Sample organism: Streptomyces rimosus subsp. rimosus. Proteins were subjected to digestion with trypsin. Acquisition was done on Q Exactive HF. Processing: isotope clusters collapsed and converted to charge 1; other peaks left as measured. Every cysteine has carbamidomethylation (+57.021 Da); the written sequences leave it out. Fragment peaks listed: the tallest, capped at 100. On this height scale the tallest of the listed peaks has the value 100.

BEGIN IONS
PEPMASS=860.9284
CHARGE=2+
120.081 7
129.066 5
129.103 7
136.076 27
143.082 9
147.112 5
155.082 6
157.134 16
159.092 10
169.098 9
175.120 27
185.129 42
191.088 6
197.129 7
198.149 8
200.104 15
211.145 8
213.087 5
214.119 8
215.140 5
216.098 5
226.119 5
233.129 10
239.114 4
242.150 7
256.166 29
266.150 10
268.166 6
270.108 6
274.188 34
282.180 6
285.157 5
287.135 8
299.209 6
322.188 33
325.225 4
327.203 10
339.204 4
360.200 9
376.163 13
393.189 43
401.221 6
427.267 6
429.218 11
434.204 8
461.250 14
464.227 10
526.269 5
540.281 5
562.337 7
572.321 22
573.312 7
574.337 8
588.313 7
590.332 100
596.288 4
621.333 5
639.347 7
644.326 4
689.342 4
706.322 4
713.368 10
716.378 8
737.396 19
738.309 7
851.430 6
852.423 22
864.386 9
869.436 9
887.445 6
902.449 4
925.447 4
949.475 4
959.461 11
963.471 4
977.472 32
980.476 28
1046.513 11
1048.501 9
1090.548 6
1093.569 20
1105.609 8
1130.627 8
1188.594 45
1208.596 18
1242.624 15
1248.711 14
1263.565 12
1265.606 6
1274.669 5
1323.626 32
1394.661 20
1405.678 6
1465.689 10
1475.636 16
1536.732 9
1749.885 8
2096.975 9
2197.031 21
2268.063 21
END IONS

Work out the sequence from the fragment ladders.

Converting the precursor at m/z 860.9284 (2+) to neutral mass gives 1719.842 Da.

The y series goes from the C-terminus, and its starting value is water plus a proton (19.018):
y1 175.120: +156.102 = R
y3 360.200: +185.080 = tentatively A + N, or G + Q, order unknown
y4 461.250: +101.050 = T
y5 574.337: +113.087 = L/I
y6 737.396: +163.059 = Y
y7 852.423: +115.027 = D
y8 980.476: +128.053 = Q
y9 1093.569: +113.093 = L/I
y10 1208.596: +115.027 = D
y11 1323.626: +115.030 = D
y12 1394.661: +71.035 = A
y13 1465.689: +71.028 = A
y14 1536.732: +71.043 = A
Interval from the last y ion to the full peptide (MH+): 184.12 = tentatively A + L/I, order unknown

b series, reading in from the N-terminus, initial value a proton (1.007):
b2 185.129: +184.122 = tentatively A + L/I, order unknown
b3 256.166: +71.037 = A
b4 327.203: +71.037 = A
b? 869.436: +542.233 = a gap, not read here

What the steps support is (184.122 Da)AAADDLQDYLT(185.080 Da)R; they leave the rest open. L stands for leucine or isoleucine, which have the same mass.

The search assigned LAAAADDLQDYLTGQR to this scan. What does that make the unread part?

184.122 Da is LA, whose residues add up to 184.121.
185.080 Da is GQ, whose residues add up to 185.080.
Its calculated mass is 1719.843 Da, and the precursor gives 1719.842.

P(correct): 0.99
Peak labels:
imm Y 136.076
a2 157.134
y1 175.120
b2 185.129
internal AAA 214.119
b3 256.166
internal AAAA 285.157
internal TGQ 287.135
a4 299.209
b4 327.203
y3 360.200
y4 461.250
y5 574.337
y10-NH3²⁺ 596.288
y6 737.396
b9-H2O 851.430
y7 852.423
b9 869.436
y8 980.476
y9 1093.569
y10 1208.596
y11 1323.626
y12 1394.661
y13 1465.689
y14 1536.732